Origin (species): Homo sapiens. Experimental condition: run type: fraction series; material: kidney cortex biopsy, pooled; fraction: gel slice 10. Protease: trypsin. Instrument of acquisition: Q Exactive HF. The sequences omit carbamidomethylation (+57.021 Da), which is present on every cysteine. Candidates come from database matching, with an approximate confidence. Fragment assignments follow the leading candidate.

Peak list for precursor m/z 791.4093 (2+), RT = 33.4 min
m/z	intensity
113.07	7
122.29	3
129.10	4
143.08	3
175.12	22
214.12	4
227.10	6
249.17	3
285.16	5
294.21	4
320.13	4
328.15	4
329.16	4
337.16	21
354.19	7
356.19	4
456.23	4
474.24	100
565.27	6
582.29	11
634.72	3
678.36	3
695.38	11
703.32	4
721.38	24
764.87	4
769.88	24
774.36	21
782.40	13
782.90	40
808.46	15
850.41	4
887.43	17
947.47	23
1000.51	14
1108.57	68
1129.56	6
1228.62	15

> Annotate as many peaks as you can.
{"a1": 113.07, "y1": 175.12, "y3-NH3": 329.16, "b3-NH3": 337.16, "b3": 354.19, "y4-H2O": 456.23, "y4": 474.24, "y10^2+": 565.27, "b5": 582.29, "b6-NH3": 678.36, "b6": 695.38, "y6": 703.32, "y13^2+": 721.38, "y7": 774.36, "precursor-H2O^2+": 782.40, "precursor-NH3^2+": 782.90, "b7": 808.46, "y8": 887.43, "y9": 1000.51, "b10": 1108.57, "y10": 1129.56, "y11": 1228.62}

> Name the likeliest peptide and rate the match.
(+26.02)-NGRVEIIANDQGNR
Estimated probability: 0.90
Runners-up: nothing close

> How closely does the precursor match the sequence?
With a calculated m/z of 791.4082, the error comes to +1.3 ppm.

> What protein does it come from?
Endoplasmic reticulum chaperone BiP (HSPA5, P11021), residues 47 to 60.

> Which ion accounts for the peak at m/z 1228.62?
It is y11 at m/z 1228.62: the last 11 residues (VEIIANDQGNR), charge 1+.